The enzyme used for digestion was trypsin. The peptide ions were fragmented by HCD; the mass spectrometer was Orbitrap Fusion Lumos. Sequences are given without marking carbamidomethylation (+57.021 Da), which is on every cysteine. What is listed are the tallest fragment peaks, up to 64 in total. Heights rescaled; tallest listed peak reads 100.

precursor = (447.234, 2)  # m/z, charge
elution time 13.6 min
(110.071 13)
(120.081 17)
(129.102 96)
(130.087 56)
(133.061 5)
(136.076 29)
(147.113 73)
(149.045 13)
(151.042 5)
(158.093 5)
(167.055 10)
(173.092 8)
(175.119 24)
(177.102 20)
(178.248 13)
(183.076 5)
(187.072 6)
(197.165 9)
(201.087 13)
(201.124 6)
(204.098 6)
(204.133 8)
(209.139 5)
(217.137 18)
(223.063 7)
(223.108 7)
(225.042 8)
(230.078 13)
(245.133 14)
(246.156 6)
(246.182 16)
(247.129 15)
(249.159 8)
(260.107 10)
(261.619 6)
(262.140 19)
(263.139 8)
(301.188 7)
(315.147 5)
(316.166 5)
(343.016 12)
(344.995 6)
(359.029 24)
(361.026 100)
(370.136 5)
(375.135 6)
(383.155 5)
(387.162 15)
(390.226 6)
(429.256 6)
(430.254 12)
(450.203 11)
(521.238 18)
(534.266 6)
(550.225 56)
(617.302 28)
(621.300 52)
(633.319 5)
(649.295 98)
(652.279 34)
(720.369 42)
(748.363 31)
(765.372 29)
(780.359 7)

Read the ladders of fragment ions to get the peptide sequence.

The precursor at m/z 447.234, charge 2+, has a neutral mass of 892.453 Da.

y series, C-terminal end first, starting from the mass of water plus a proton (19.018):
y1 147.113: +128.095 = K
y2 262.140: +115.027 = D
y4 450.203: +188.063 = a gap (could be G + M, or S + T, in either order)
y5 521.238: +71.035 = A
y6 652.279: +131.041 = M
y7 765.372: +113.093 = L/I
Last y ion to MH+: 128.09 = K

Partial sequence: KLMA{188.063}DK. L = Leu or Ile.

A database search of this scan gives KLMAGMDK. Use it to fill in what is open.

GM weighs 188.062, for the gap of 188.063.
Its calculated mass is 892.451 Da, and the precursor gives 892.453.

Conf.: 0.99
Fragment annotation: {"y1-H2O": 129.102, "y1-NH3": 130.087, "y1": 147.113, "y2": 262.140, "y4": 450.203, "y5": 521.238, "y6": 652.279, "y7": 765.372}
Likely interfering peptide: DRDYVVK, 2+, precursor 447.74. Ions: y2 246.182, b3 387.162, b4 550.225, b5 649.295, b6 748.363